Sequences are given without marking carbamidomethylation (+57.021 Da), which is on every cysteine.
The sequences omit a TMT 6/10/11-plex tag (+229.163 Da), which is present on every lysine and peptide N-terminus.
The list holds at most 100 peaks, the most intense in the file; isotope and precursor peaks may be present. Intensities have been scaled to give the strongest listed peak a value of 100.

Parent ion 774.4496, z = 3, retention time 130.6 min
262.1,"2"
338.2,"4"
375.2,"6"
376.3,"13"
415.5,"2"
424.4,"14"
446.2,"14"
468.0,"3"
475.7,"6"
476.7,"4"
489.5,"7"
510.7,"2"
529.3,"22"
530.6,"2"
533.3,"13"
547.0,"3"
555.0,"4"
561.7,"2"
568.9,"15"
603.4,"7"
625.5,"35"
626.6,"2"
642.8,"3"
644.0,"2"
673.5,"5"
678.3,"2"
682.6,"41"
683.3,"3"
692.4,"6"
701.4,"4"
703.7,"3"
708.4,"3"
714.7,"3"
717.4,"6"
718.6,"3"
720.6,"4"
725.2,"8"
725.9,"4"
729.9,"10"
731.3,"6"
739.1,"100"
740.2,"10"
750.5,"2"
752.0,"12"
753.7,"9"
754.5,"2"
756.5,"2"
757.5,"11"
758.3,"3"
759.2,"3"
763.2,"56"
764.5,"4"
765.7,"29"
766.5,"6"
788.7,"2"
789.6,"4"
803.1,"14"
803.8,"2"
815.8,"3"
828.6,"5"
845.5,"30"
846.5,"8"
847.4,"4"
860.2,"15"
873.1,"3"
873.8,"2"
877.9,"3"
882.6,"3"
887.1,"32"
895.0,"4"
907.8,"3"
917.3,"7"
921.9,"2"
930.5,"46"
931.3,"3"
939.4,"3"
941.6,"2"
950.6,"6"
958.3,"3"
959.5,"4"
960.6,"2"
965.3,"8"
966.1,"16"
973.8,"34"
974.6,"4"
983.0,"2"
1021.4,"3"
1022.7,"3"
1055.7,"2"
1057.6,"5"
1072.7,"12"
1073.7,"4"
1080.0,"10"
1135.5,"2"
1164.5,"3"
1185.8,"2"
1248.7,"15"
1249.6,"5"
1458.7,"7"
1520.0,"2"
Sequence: ELVHLEWLNLAGNNLK (prob. 99%)
Chemical formula: C101[13C]8H175N25[15N]2O28
Calculated mass: 2320.3309 Da
Precursor mass error: -1.7 ppm
Matched intensity: 46%
Backbone bonds with an ion: 10 of 15
Source protein: Centrosomal protein of 97 kDa (CEP97, Q8IW35)
Residues: 100-115
Taxon: Homo sapiens
Neutral mass: 2320.327 Da
Order taken from the database: E1-H4, L5-E6, A11-G12
Marked peaks: y1 376.3 | y2 489.5 | b7++ 568.9 | y3 603.4 | b8++ 625.5 | b9++ 682.6 | b4 708.4 | y4 717.4 | y4 M+1 718.6 | b10-H2O++ 729.9 | b10++ 739.1 | y5-NH3 757.5 | y5-NH3 M+1 758.3 | b11-H2O++ 765.7 | b12++ 803.1 | y6 845.5 | y6 M+1 846.5 | b13++ 860.2 | y7-NH3 941.6 | b6 950.6 | b15++ 973.8 | y8 1072.7 | y8 M+1 1073.7 | y9 1185.8

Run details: organism=Homo sapiens. Sample conditions: fraction: 2. Proteins were subjected to digestion with trypsin. Spectra from Orbitrap Fusion Lumos, fragmentation method CID. Fragment tolerance: 0.5 m/z.